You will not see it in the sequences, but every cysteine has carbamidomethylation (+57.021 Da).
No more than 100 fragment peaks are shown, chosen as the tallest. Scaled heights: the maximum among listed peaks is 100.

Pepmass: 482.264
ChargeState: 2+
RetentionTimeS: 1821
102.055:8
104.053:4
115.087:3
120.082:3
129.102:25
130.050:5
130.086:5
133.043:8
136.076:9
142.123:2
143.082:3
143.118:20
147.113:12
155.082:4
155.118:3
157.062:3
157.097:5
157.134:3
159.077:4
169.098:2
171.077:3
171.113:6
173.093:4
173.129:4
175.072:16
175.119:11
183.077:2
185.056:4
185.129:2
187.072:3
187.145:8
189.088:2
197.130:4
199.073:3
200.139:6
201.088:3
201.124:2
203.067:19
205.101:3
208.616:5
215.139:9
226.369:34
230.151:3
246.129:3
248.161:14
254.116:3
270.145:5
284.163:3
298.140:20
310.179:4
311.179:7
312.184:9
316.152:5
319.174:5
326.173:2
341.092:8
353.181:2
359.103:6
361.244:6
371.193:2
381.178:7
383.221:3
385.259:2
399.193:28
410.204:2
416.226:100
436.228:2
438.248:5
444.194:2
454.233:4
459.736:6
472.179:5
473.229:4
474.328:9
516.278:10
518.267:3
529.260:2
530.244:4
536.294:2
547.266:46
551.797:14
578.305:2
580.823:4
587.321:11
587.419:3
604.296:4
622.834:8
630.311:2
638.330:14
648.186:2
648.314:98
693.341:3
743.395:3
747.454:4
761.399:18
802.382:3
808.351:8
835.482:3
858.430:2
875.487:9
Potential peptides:
* ESCILITK - strong, 90%
Modified residues: only the fixed ones
Matched intensity: 13%
Bond coverage: 6 of 7
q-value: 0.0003
Stretches of unproven order: E1-S2
Annotation: a1 = 102.055 | y1-18 = 129.102 | y1-17 = 130.086 | imm(C(cam)) = 133.043 | y1 = 147.113 | a2 = 189.088 | b2-18 = 199.073 | y2-18 = 230.151 | y2 = 248.161 | b3-18 = 359.103 | y3 = 361.244 | b4-18 = 472.179 | y4 = 474.328 | y5 = 587.419 | y6 = 747.454

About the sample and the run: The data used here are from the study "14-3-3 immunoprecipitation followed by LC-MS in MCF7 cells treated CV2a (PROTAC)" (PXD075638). Sampled organism(s): Homo sapiens. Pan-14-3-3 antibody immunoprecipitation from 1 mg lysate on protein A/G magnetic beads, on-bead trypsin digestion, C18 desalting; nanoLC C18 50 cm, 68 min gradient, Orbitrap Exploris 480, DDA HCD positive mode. Sample conditions: strain: MCF7; material: cells; extract: pan-14-3-3 immunoprecipitation. Proteins were subjected to digestion with trypsin. How were the spectra acquired? On Orbitrap Exploris 480, using HCD.